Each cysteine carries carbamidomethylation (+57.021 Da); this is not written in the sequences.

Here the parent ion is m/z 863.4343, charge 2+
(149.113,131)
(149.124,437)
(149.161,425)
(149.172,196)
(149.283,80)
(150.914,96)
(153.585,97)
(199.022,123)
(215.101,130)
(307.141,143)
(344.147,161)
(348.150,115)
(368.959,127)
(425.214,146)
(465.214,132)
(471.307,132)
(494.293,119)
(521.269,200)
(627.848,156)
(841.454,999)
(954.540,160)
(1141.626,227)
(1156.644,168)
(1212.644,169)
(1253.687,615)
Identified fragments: 471.31 y4; 841.45 y8; 954.54 y9 +L; 1156.64 y11 +TT; 1253.69 y12 +P; 215.10 b2 +VD; 344.15 b3 +E
Potential peptides:
1) VDEEPTTLPSGEAKPR: probable, 90%
PTMs: none
Monoisotopic mass: 1724.8581 Da
Bond coverage: 7 of 15
Neutral mass: 1724.854 Da
Stretches of unproven order: V1-D2, P9-E12, A13-R16

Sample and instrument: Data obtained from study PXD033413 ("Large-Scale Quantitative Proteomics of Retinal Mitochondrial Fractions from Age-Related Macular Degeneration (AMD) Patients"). The sample analysed here came from Homo sapiens. Sample conditions: material: retinal pigment epithelium, organelle-enriched fraction; clinical group: no AMD (Minnesota Grading System stage 1). The protease used was trypsin. Which instrument? Orbitrap Fusion Lumos.